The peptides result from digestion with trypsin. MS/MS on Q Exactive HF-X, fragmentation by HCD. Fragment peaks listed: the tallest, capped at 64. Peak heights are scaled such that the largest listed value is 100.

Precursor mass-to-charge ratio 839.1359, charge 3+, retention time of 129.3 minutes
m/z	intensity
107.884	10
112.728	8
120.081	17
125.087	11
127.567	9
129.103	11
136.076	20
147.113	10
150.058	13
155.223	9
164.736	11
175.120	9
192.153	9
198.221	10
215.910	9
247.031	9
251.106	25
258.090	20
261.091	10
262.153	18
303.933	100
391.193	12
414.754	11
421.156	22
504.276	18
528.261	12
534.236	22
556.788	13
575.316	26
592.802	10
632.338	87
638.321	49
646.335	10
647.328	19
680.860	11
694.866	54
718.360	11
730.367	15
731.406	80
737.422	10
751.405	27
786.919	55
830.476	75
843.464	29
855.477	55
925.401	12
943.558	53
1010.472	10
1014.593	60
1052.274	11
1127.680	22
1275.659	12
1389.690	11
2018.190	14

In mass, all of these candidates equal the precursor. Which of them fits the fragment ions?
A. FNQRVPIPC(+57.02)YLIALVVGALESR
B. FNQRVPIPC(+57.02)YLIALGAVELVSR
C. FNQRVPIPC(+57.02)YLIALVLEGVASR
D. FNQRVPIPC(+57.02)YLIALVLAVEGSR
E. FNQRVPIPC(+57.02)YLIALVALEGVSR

FNQRVPIPC(+57.02)YLIALVVGALESR (A).

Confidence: 99%
Peaks accounted for:
y1 175.120
y2 262.153
y3 391.193
y4 504.276
y5 575.316
y6 632.338
y7 731.406
y8 830.476
y9 943.558
y10 1014.593
y11 1127.680
b7 855.477
b9^2 556.788
b10^2 638.321
b11^2 694.866
b12^2 751.405
b13^2 786.919
b14^2 843.464
int(PC(+57.02)) 258.090
int(PC(+57.02)Y) 421.156
int(IPC(+57.02)Y) 534.236
int(PC(+57.02)YLIA) 718.360
F immonium 120.081
Y immonium 136.076